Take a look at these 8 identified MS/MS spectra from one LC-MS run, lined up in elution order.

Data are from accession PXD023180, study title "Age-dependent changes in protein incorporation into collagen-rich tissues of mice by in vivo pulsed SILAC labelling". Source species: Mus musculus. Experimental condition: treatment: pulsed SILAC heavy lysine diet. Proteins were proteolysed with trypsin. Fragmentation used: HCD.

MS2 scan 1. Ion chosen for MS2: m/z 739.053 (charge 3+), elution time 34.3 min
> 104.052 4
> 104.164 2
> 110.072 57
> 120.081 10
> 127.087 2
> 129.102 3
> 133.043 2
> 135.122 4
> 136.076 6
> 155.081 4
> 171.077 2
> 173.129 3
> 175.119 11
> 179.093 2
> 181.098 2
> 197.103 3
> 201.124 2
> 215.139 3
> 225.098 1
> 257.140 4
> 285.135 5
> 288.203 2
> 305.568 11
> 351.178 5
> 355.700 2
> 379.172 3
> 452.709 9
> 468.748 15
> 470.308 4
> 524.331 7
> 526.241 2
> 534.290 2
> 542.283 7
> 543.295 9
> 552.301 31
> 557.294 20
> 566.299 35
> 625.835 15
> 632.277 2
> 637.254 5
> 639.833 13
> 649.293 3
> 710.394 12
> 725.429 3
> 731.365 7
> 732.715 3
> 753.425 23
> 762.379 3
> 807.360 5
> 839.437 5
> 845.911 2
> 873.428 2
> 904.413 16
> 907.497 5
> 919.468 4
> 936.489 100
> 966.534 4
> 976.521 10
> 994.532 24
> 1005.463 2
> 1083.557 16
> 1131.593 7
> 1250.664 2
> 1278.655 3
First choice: VTLRGPEPGSHFPEGEHVIR picked at isotope +1
Reliability: almost certain
Alternative assignments: n/a
Formula: C98H152N30O29
Share of listed intensity explained: 76%
Precursor neutral mass: 2214.137 Da (M+1 peak)
Annotation:
| m/z | ion |
|---|---|
| 936.489 | y8 |
| 110.072 | H immonium |
| 566.299 | b11^2 |
| 994.532 | b10 |
| 753.425 | b7 |
| 557.294 | b11-H2O^2 |
| 1083.557 | y9 |
| 468.748 | y8^2 |
| 639.833 | b12^2 |
| 710.394 | y6 |
| 175.119 | y1 |
| 976.521 | b10-H2O |
| 120.081 | F immonium |
| 731.365 | y13^2 |
| 542.283 | y9^2 |
| 524.331 | y4 |
| 1131.593 | b11 |
| 285.135 | int(HF) |
| 839.437 | y7 |
| 907.497 | b9 |
| 155.081 | int(GP) |
| 919.468 | y8-NH3 |
| 257.140 | int(HF-CO) |
| 470.308 | b4 |
| 966.534 | a10 |
| 379.172 | int(PGSH) |
| 197.103 | int(SH-CO) |
| 725.429 | a7 |
| 732.715 | parent-H2O^3 |
| 215.139 | int(TL) |
| 649.293 | int(PEGEHV) |
| 173.129 | a2 |
| 1278.655 | b12 |
| 201.124 | b2 |
| 526.241 | int(PGSHF) |
| 1250.664 | a12 |
| 127.087 | int(GP-CO) |
| 845.911 | b16^2 |
| 288.203 | y2 |
| 355.700 | y6^2 |
| 225.098 | int(SH) |

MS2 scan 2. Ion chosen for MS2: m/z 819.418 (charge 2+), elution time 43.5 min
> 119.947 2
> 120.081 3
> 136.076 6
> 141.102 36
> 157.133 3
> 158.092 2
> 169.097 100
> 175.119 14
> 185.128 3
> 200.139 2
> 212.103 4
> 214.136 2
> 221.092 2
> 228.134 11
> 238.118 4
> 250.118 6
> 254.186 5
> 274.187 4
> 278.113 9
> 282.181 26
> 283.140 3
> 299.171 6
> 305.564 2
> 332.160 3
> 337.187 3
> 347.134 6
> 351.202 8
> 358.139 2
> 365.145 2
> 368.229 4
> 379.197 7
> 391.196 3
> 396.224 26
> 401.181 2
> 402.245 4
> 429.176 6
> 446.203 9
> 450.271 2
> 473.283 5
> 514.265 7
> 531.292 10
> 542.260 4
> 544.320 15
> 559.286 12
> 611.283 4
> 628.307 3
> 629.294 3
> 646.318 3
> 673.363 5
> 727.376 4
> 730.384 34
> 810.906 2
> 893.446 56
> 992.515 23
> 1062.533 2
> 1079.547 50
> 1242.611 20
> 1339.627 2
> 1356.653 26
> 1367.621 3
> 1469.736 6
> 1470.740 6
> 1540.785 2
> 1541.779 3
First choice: PAINYSVYGEAAQVR
Reliability: almost certain
Alternative assignments: n/a
Formula: C73H112N20O23
Share of listed intensity explained: 89%
Precursor neutral mass: 1636.821 Da
Annotation:
| m/z | ion |
|---|---|
| 169.097 | b2 |
| 893.446 | y8 |
| 1079.547 | y10 |
| 141.102 | a2 |
| 730.384 | y7 |
| 396.224 | b4 |
| 282.181 | b3 |
| 1356.653 | y12 |
| 992.515 | y9 |
| 1242.611 | y11 |
| 544.320 | y5 |
| 175.119 | y1 |
| 559.286 | b5 |
| 228.134 | int(IN) |
| 531.292 | a5 |
| 278.113 | int(NY) |
| 379.197 | b4-NH3 |
| 136.076 | Y immonium |
| 1470.740 | y13 isotope |
| 299.171 | int(AIN) |
| 347.134 | int(NYS-H2O) |
| 1469.736 | y13 |
| 250.118 | int(NY-CO) |
| 473.283 | y4 |
| 673.363 | y6 |
| 254.186 | a3 |
| 368.229 | a4 |
| 542.260 | b5-NH3 |
| 727.376 | b7-H2O |
| 402.245 | y3 |
| 274.187 | y2 |
| 646.318 | b6 |
| 391.196 | int(INY) |
| 157.133 | int(AI-CO) |
| 628.307 | b6-H2O |
| 1541.779 | y14 isotope |
| 185.128 | int(AI) |
| 629.294 | b6-NH3 |
| 810.906 | parent-NH3^2 |
| 1339.627 | y12-NH3 |
| 1540.785 | y14 |
| 365.145 | int(NYS) |
| 200.139 | int(IN-CO) |
| 221.092 | int(YG) |
| 158.092 | y1-NH3 |

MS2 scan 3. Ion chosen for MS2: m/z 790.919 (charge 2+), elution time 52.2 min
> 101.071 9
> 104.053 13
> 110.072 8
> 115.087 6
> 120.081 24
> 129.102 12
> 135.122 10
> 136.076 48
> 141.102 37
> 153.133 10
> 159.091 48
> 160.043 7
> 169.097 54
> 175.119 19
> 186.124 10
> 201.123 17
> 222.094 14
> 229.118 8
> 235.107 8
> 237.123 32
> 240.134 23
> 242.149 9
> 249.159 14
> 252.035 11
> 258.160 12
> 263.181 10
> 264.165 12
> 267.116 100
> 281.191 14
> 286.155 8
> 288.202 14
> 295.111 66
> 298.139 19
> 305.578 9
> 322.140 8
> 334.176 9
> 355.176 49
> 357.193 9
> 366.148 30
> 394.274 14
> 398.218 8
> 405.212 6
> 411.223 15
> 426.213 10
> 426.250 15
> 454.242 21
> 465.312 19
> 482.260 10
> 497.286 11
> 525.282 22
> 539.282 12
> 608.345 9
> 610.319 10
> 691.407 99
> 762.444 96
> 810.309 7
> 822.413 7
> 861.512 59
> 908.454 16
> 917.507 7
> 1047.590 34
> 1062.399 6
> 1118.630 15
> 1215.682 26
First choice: MYAPAWVAPEALQK(+6.02)
Reliability: almost certain
Alternative assignments: n/a
Formula: C68[13C]6H111N17O19S
Share of listed intensity explained: 76%
Precursor neutral mass: 1579.823 Da
Annotation:
| m/z | ion |
|---|---|
| 267.116 | a2 |
| 691.407 | y6 |
| 762.444 | y7 |
| 295.111 | b2 |
| 861.512 | y8 |
| 169.097 | int(AP) |
| 355.176 | int(PAW) |
| 159.091 | W immonium |
| 136.076 | Y immonium |
| 141.102 | int(AP-CO) |
| 1047.590 | y9 |
| 366.148 | b3 |
| 1215.682 | y11 |
| 240.134 | int(APA) |
| 525.282 | int(PAWVA) |
| 454.242 | int(PAWV) |
| 298.139 | int(APE) |
| 465.312 | y4 |
| 411.223 | int(PEAL) |
| 1118.630 | y10 |
| 394.274 | y3 |
| 281.191 | y2 |
| 104.053 | M immonium |
| 258.160 | int(WV-CO) |
| 264.165 | y2-NH3 |
| 539.282 | int(PEALQ) |
| 135.122 | y1-H2O |
| 426.213 | int(APAW) |
| 263.181 | y2-H2O |
| 153.133 | y1 |
| 608.345 | y11^2 |
| 242.149 | int(LQ) |
| 357.193 | int(AWV) |
| 101.071 | Q immonium |
| 235.107 | int(YA) |
| 286.155 | int(WV) |

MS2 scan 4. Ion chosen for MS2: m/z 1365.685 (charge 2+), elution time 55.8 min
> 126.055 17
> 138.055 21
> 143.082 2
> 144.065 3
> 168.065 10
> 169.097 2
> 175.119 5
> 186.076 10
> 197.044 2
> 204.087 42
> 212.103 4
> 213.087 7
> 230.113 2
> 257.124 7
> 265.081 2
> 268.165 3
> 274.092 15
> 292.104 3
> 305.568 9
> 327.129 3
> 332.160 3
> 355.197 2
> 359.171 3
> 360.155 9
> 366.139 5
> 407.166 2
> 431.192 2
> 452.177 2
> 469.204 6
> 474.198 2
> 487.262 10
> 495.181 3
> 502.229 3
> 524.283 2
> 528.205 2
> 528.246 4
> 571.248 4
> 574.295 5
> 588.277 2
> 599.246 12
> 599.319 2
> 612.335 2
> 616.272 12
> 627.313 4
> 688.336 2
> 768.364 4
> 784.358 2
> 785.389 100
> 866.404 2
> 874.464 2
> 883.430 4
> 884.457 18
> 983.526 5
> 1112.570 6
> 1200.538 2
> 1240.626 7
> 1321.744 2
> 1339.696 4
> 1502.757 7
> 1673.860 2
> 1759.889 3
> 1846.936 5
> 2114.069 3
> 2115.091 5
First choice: AANPDFPAVSSGIYVQEVVPNSPSQR picked at isotope +1
Reliability: almost certain
Alternative assignments: n/a
Formula: C120H185N33O40
Share of listed intensity explained: 62%
Precursor neutral mass: 2729.355 Da (M+1 peak)
Annotation:
| m/z | ion |
|---|---|
| 785.389 | y7 |
| 884.457 | y8 |
| 599.246 | b6-NH3 |
| 616.272 | b6 |
| 487.262 | y4 |
| 360.155 | int(PDF) |
| 1502.757 | y13 |
| 213.087 | int(PD) |
| 1240.626 | y11 |
| 257.124 | b3 |
| 1112.570 | y10 |
| 469.204 | b5 |
| 2115.091 | y20 isotope |
| 175.119 | y1 |
| 1846.936 | y17 |
| 983.526 | y9 |
| 574.295 | y5 |
| 768.364 | y7-NH3 |
| 627.313 | int(PDFPAV) |
| 1339.696 | y12 |
| 883.430 | b9 |
| 528.246 | int(PDFPA) |
| 212.103 | int(NP) |
| 327.129 | int(NPD) |
| 268.165 | int(PAV) |
| 2114.069 | y20 |
| 1759.889 | y16 |
| 431.192 | int(DFPA) |
| 588.277 | a6 |
| 474.198 | int(NPDF) |
| 784.358 | b8 |
| 866.404 | b9-NH3 |
| 169.097 | int(PA) |
| 355.197 | int(PAVS) |
| 688.336 | y6 |
| 452.177 | b5-NH3 |
| 143.082 | b2 |

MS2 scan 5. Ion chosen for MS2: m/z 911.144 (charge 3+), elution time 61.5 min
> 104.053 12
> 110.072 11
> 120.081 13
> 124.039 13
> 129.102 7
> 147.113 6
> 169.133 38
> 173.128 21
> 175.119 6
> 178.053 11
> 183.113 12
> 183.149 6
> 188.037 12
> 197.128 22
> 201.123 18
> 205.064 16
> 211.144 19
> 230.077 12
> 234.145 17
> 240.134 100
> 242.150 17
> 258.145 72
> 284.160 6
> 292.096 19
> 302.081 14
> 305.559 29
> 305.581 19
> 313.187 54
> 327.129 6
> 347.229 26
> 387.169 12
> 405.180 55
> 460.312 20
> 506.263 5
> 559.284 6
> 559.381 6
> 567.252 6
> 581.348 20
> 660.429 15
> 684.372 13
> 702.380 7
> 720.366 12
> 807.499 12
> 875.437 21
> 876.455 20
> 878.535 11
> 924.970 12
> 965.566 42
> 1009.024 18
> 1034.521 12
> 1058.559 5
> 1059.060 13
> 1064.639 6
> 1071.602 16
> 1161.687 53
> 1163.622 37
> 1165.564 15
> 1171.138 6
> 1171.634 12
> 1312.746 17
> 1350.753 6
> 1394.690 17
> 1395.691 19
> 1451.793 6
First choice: LSGM(+15.99)PLVSAN(+0.98)HGVTGMPVSAFTVILSK picked at isotope +1
Reliability: highly likely
Alternative assignments: n/a
Formula: C121H200N30O37S2
Share of listed intensity explained: 64%
Precursor neutral mass: 2730.410 Da (M+1 peak)
Annotation:
| m/z | ion |
|---|---|
| 240.134 | b3-H2O |
| 258.145 | b3 |
| 405.180 | b4 |
| 1161.687 | y11 |
| 965.566 | y9 |
| 169.133 | int(PV-CO) |
| 1163.622 | y23^2 |
| 347.229 | y3 |
| 197.128 | int(PV) |
| 173.128 | a2 |
| 460.312 | y4 |
| 581.348 | y11^2 |
| 211.144 | int(PL) |
| 292.096 | int(SGM(+15.99)) |
| 1009.024 | y20^2 |
| 201.123 | b2 |
| 234.145 | y2 |
| 205.064 | int(GM(+15.99)) |
| 660.429 | y6 |
| 120.081 | F immonium |
| 1059.060 | y21^2 isotope |
| 387.169 | b4-H2O |
| 183.113 | b2-H2O |
| 807.499 | y7 |
| 104.053 | M immonium |
| 110.072 | H immonium |
| 878.535 | y8 |
| 129.102 | y1-H2O |
| 147.113 | y1 |
| 183.149 | int(PL-CO) |
| 1064.639 | y10 |
| 559.381 | y5 |
| 284.160 | int(PVS) |
| 1058.559 | y21^2 |

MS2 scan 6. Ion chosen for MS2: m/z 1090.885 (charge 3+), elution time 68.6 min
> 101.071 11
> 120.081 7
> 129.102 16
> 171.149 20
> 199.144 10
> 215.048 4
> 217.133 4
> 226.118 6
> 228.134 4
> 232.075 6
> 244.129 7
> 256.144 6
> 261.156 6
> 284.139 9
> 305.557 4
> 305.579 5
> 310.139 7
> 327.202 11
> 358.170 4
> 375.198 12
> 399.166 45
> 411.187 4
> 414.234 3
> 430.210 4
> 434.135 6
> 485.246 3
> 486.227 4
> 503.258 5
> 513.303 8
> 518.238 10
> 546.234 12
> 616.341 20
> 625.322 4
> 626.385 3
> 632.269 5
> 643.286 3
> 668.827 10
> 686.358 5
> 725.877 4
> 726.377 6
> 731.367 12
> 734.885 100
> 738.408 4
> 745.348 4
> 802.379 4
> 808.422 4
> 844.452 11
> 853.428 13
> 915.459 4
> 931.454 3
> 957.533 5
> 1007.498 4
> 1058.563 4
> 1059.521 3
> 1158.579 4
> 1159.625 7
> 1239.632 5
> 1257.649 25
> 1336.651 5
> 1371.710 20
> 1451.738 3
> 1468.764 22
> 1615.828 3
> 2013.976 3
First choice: VVQCSDLGLDKVPWDFPPDTTLLDLQNNK
Reliability: almost certain
Alternative assignments: n/a
Formula: C146H228N36O47S
Share of listed intensity explained: 85%
Precursor neutral mass: 3269.633 Da
Annotation:
| m/z | ion |
|---|---|
| 734.885 | y13^2 |
| 399.166 | int(PWD) |
| 1257.649 | b12 |
| 1468.764 | y13 |
| 616.341 | y5 |
| 1371.710 | y12 |
| 171.149 | a2 |
| 129.102 | y1-H2O |
| 731.367 | y6 |
| 546.234 | int(PWDF) |
| 375.198 | y3 |
| 844.452 | y7 |
| 101.071 | Q immonium |
| 327.202 | b3 |
| 199.144 | b2 |
| 284.139 | int(PW) |
| 310.139 | int(PPD) |
| 1159.625 | y10 |
| 120.081 | F immonium |
| 244.129 | y2-NH3 |
| 232.075 | int(QC) |
| 261.156 | y2 |
| 434.135 | int(QCSD) |
| 726.377 | y13-NH3^2 |
| 256.144 | int(PW-CO) |
| 503.258 | y4 |
| 957.533 | y8 |
| 1239.632 | b12-H2O |
| 686.358 | y12^2 |
| 632.269 | b6 |
| 1007.498 | y17^2 |
| 1158.579 | b11 |
| 725.877 | y13-H2O^2 |
| 915.459 | b9 |
| 228.134 | int(VQ) |
| 486.227 | y4-NH3 |
| 625.322 | int(PPDTTL) |
| 808.422 | y14^2 |
| 802.379 | b8 |
| 411.187 | int(PPDT) |
| 358.170 | y3-NH3 |
| 745.348 | b7 |
| 430.210 | b4 |
| 643.286 | int(PWDFP) |
| 2013.976 | y17 |
| 1615.828 | y14 |
| 1451.738 | y13-NH3 |
| 485.246 | y4-H2O |
| 414.234 | int(GLDK) |

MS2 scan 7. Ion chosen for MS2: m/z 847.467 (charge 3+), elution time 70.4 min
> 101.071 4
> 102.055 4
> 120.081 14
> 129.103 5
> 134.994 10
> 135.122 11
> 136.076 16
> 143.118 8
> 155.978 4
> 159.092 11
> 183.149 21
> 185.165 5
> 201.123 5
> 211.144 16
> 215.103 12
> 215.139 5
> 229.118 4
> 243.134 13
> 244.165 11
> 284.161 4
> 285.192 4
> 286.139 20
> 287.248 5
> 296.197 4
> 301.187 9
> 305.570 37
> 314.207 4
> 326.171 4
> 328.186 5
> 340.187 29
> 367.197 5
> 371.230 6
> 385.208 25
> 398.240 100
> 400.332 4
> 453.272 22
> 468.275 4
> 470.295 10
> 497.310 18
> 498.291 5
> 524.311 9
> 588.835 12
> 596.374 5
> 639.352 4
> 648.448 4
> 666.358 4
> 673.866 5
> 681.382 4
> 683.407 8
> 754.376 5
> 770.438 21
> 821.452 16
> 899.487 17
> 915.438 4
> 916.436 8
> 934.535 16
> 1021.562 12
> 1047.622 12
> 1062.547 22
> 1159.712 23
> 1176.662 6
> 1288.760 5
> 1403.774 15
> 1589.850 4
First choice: KGVPNPIDLLESTLYESSVVPGPK picked at isotope +1
Reliability: highly likely
Alternative assignments: n/a
Formula: C115H187N27O37
Share of listed intensity explained: 53%
Precursor neutral mass: 2539.379 Da (M+1 peak)
Annotation:
| m/z | ion |
|---|---|
| 398.240 | y4 |
| 1062.547 | y10 |
| 183.149 | int(PI-CO) |
| 770.438 | y8 |
| 497.310 | y5 |
| 899.487 | y9 |
| 211.144 | int(PI) |
| 136.076 | Y immonium |
| 821.452 | b8 |
| 934.535 | b9 |
| 243.134 | int(LE) |
| 1047.622 | b10 |
| 588.835 | b11^2 |
| 244.165 | y2 |
| 301.187 | y3 |
| 524.311 | b10^2 |
| 683.407 | y7 |
| 1176.662 | b11 |
| 129.103 | y1-H2O |
| 596.374 | y6 |
| 673.866 | b13-H2O^2 |
| 215.139 | int(TL) |
| 201.123 | int(ID-CO) |
| 326.171 | int(PID) |
| 285.192 | b3 |
| 102.055 | E immonium |
| 296.197 | int(VVP) |
| 284.161 | y3-NH3 |
| 229.118 | int(ID) |
| 681.382 | int(PIDLLE) |

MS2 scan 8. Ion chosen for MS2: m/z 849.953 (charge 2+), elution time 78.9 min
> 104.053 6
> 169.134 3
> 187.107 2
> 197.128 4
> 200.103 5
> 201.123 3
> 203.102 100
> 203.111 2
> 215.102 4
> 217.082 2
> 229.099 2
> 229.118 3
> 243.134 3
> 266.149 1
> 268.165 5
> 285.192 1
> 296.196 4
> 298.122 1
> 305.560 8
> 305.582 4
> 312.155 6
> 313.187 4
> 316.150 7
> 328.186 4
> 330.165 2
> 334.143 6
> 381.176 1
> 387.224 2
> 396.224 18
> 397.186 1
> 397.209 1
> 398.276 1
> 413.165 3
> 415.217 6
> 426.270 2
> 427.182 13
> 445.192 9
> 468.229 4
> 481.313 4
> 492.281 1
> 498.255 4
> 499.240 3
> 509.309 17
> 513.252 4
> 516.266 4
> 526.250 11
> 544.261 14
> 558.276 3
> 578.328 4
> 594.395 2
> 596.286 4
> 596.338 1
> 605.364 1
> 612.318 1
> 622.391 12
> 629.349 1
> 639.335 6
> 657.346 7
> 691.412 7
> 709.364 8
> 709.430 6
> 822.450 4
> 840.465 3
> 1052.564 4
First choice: ESLDVIPVAQLLSMPS
Reliability: almost certain
Alternative assignments: n/a
Formula: C75H127N17O25S
Share of listed intensity explained: 74%
Precursor neutral mass: 1697.891 Da
Cleavage: one end was not made by the enzyme
Annotation:
| m/z | ion |
|---|---|
| 203.102 | y2 |
| 396.224 | int(PVAQ) |
| 509.309 | int(PVAQL) |
| 544.261 | b5 |
| 427.182 | b4-H2O |
| 622.391 | int(PVAQLL) |
| 526.250 | b5-H2O |
| 445.192 | b4 |
| 657.346 | b6 |
| 316.150 | int(SLD) |
| 334.143 | y3 |
| 104.053 | M immonium |
| 312.155 | b3-H2O |
| 415.217 | int(SLDV) |
| 639.335 | b6-H2O |
| 200.103 | int(AQ) |
| 268.165 | int(PVA) |
| 313.187 | int(AQL) |
| 1052.564 | b10 |
| 197.128 | int(PV) |
| 328.186 | int(LDV) |
| 516.266 | a5 |
| 215.102 | int(DV) |
| 169.134 | int(PV-CO) |
| 201.123 | int(SL) |
| 229.118 | int(LD) |
| 187.107 | int(DV-CO) |
| 426.270 | int(AQLL) |
| 217.082 | b2 |
| 330.165 | b3 |
| 229.099 | int(MP) |
| 629.349 | a6 |